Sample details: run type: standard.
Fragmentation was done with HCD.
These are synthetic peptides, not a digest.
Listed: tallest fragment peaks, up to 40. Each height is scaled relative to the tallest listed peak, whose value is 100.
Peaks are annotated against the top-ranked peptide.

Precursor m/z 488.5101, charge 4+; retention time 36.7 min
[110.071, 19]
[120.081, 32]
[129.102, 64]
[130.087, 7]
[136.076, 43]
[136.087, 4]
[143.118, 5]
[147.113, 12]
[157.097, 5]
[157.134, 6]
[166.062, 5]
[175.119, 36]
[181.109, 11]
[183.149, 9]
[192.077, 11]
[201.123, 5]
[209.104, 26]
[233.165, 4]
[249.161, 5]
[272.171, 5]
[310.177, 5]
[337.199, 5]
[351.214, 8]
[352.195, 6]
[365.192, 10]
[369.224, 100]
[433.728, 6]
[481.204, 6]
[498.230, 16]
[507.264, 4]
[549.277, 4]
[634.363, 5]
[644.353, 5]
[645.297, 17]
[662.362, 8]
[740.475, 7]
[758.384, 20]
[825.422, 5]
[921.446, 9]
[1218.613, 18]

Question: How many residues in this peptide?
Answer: A total of 17 residues.

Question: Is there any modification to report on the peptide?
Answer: Negative.

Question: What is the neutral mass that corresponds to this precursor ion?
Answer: Computed: 1950.011 Da. Method: (m/z − 1.00728) × 4.

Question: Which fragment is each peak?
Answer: 110.07 -> H immonium | 120.08 -> F immonium | 129.10 -> a2 | 136.08 -> Y immonium | 157.10 -> b2 | 175.12 -> y1 | 181.11 -> int AH-CO | 201.12 -> int SL | 209.10 -> int AH | 272.17 -> y2 | 337.20 -> a4 | 351.21 -> y3-H2O | 352.20 -> y3-NH3 | 365.19 -> b4 | 369.22 -> y3 | 433.73 -> y7++ | 498.23 -> int PRED | 507.26 -> y8++ | 549.28 -> b6 | 634.36 -> a7 | 644.35 -> b7-H2O | 662.36 -> b7 | 825.42 -> b8

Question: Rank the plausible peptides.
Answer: {"GVAHPSLYLFPREDPPR": 0.99}

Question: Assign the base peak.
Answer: The identity of the m/z 369.224 peak is y3: the last 3 residues (PPR), charge 1+.